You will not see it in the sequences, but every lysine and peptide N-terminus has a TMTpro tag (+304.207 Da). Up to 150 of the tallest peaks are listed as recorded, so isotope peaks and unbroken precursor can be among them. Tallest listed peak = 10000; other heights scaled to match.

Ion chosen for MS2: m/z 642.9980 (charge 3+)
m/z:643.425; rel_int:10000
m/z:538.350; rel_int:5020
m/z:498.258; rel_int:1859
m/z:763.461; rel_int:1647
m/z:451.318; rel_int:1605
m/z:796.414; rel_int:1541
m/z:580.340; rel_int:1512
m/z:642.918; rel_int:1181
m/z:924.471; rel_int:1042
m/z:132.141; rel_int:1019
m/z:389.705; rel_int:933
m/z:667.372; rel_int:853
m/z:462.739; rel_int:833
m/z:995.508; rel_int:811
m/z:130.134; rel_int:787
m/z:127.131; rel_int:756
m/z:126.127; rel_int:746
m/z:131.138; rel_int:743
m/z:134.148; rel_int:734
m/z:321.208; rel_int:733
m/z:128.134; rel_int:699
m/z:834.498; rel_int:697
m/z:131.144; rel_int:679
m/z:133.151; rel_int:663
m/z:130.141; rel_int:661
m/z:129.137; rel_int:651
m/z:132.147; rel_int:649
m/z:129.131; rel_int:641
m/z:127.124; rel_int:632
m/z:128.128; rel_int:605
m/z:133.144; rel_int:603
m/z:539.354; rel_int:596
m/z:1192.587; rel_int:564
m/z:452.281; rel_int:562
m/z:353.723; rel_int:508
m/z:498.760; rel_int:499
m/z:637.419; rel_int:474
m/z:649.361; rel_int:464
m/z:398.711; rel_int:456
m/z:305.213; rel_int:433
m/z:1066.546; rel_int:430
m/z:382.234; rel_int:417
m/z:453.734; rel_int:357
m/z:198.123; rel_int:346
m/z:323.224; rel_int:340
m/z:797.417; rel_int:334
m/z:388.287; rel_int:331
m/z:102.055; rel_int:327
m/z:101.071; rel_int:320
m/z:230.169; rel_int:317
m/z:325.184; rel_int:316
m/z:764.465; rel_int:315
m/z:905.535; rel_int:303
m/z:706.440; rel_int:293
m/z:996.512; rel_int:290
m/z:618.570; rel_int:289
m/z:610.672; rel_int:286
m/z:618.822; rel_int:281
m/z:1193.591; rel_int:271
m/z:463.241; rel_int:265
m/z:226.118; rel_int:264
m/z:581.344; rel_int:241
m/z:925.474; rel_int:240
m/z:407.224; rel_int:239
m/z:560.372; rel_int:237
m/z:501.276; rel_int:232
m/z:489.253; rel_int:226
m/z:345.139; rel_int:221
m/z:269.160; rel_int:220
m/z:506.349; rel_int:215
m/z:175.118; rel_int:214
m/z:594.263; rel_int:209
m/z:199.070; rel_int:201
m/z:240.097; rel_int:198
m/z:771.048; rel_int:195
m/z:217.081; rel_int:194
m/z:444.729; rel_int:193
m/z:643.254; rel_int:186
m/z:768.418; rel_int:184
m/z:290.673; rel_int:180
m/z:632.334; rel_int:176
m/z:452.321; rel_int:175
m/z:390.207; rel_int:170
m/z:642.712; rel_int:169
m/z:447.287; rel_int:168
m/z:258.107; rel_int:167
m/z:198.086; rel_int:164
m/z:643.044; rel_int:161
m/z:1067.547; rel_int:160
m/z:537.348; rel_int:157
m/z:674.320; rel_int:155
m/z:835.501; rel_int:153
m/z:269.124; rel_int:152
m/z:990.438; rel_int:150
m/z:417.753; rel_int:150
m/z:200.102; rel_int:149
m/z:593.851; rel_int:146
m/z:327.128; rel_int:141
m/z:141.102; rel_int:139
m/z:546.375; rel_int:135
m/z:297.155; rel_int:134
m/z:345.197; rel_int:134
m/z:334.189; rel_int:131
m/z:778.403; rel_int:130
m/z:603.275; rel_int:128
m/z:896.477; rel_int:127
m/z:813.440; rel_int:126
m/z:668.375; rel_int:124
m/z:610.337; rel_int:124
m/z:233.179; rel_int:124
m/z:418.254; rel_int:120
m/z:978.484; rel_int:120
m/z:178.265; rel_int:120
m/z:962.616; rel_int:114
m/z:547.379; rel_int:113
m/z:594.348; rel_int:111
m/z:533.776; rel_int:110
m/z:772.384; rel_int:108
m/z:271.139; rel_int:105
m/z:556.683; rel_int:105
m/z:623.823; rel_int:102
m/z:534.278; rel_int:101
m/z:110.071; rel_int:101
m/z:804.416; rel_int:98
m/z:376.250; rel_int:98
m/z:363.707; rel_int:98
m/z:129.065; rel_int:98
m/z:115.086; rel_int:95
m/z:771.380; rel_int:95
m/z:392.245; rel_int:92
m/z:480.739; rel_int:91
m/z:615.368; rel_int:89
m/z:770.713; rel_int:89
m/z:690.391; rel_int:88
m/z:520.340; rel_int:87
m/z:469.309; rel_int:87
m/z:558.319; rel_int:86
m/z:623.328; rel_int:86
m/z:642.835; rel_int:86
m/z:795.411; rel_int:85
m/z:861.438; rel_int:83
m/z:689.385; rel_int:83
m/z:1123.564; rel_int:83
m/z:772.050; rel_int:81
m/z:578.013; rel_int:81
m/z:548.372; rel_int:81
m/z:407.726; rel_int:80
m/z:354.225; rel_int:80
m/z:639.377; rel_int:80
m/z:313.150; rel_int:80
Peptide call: FQSEQAAGS[+79.9663]VSK
How sure: 99%
Mods: phosphorylation on S9 | Molecular formula: C68[13C]14H134N17[15N]4O29P | Monoisotopic mass: 1925.9745 Da | Precursor mass error: -1.2 ppm | Bonds covered: 11 of 11 | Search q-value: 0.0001 | Measured neutral mass: 1925.972 Da | Order not shown by the fragments: none
Fragment annotation: 538.350: y2; 763.461: y5-98; 451.318: y1; 796.414: b4; 580.340: b2; 924.471: b5; 132.141: reporter; 667.372: b3; 995.508: b6; 130.134: reporter; 127.131: reporter; 126.127: reporter; 131.138: reporter; 134.148: reporter; 128.134: reporter; 834.498: y6-98; 131.144: reporter; 133.151: reporter; 130.141: reporter; 129.137: reporter; 132.147: reporter; 129.131: reporter; 127.124: reporter; 128.128: reporter; 133.144: reporter; 539.354: y2 iso1; 1192.587: b9-98; 452.281: b1; 353.723: y4-98(2+); 637.419: y3; 649.361: b3-18; 305.213: tag ion; 1066.546: b7; 382.234: y5-98(2+); 797.417: b4 iso1; 102.055: immonium E; 101.071: immonium Q; 764.465: y5-98 iso1; 905.535: y7-98; 706.440: y4-98; 996.512: b6 iso1; 1193.591: b9-98 iso1; 581.344: b2 iso1; 925.474: b5 iso1; 345.139: int QSE; 199.070: int SE-18; 240.097: int EQ-18; 217.081: int SE; 768.418: a4; 452.321: y1 iso1; 258.107: int EQ; 1067.547: b7 iso1; 674.320: y10(2+); 835.501: y6-98 iso1; 417.753: y6-98(2+); 200.102: int QA; 327.128: int QSE-18; 778.403: b4-18; 896.477: a5; 668.375: b3 iso1; 610.337: prec-98(3+); 418.254: y6-98(2+) iso1; 978.484: b6-17; 271.139: int QAA; 804.416: y4; 129.065: int AG; 520.340: y2-18; 861.438: y5; 1123.564: b8; 354.225: y4-98(2+) iso1; 639.377: a3

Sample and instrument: Experimental condition: fraction: 1. The protein sample was treated with trypsin for digestion. Method used for fragmentation: HCD.